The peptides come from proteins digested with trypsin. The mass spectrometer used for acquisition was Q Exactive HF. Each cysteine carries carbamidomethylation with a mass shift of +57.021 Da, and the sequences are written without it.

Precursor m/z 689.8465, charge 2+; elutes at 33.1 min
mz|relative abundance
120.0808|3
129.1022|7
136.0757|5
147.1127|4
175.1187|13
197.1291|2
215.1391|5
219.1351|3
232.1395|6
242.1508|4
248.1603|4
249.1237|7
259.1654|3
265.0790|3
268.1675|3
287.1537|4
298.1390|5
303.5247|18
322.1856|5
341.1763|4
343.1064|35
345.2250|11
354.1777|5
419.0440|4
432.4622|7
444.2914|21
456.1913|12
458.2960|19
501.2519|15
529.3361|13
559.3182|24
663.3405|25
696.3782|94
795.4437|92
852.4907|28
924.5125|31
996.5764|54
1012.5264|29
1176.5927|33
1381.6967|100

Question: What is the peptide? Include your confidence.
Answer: (-17.03)-QACLQVHDVIGR
P(correct): 99%
Competing matches: none in contention

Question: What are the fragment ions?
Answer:
| m/z | ion |
|---|---|
| 175.1187 | y1 +R |
| 232.1395 | y2 +G |
| 345.2250 | y3 +I |
| 444.2914 | y4 +V |
| 559.3182 | y5 +D |
| 696.3782 | y6 +H |
| 795.4437 | y7 +V |
| 343.1064 | b3 +(-17.03)-QAC |
| 456.1913 | b4 +L |
| 242.1508 | int. LQ |
| 501.2519 | int. CLQV |

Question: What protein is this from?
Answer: Uncharacterized protein (CHLRE_16g651500v5, A8J9F7), residues 146 to 157.

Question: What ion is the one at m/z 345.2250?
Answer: The ion at m/z 345.2250 is y3, corresponding to the last 3 residues (IGR), charge 1+.

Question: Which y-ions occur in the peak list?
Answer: y1, y2, y3, y4, y5, y6 and y7.

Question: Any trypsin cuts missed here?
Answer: No missed sites.